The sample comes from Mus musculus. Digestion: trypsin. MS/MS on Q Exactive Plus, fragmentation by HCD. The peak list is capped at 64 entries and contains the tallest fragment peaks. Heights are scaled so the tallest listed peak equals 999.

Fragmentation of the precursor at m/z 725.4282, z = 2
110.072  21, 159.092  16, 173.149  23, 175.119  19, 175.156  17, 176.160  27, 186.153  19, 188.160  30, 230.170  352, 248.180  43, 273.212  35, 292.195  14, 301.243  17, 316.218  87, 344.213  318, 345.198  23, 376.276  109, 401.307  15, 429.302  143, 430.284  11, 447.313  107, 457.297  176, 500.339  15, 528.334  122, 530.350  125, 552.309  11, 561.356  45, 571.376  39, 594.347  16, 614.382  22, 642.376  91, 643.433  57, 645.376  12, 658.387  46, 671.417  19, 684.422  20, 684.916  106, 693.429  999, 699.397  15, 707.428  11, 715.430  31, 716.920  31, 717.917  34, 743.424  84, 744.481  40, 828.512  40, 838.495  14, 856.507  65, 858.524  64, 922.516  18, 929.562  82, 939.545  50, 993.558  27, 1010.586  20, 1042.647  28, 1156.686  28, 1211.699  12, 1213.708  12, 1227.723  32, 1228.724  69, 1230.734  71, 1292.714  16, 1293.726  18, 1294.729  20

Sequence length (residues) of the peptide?
The peptide is 9 residues long.

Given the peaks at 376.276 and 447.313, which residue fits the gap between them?
Gap 71.037: alanine (A), residue mass 71.037.

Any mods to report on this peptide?
Yes, this peptide has a TMT 6/10/11-plex tag on the N-terminus, oxidation on M7 and a TMT 6/10/11-plex tag on K9.

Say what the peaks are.
693.43  prec-CH4SO 2+
230.17  tag ion
344.21  b1
457.30  b2
429.30  a2
530.35  y3-CH4SO
528.33  b3
376.28  y1
447.31  y2
642.38  b4
316.22  a1
743.42  b5
929.56  y7-CH4SO
856.51  b6
858.52  y6-CH4SO
643.43  y4-CH4SO
939.55  b7-CH4SO
744.48  y5-CH4SO
828.51  a6
715.43  a5
716.92  prec-NH3 2+
1042.65  y8-CH4SO
993.56  y7
614.38  a4
1010.59  b8-CH4SO
922.52  y6
594.35  y3
500.34  a3
838.50  b6-H2O
430.28  y2-NH3
707.43  y4

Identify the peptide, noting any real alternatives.
(+229.16)-NIANTLM(+15.99)AK(+229.16)
Certainty: 99%
Next best: none in contention

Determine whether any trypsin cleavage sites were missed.
Count: 0.

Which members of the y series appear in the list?
y1, y2, y3, y4, y6 and y7.

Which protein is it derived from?
Pre-mRNA-processing factor 6 (Prpf6, Q91YR7), residues 794 to 802.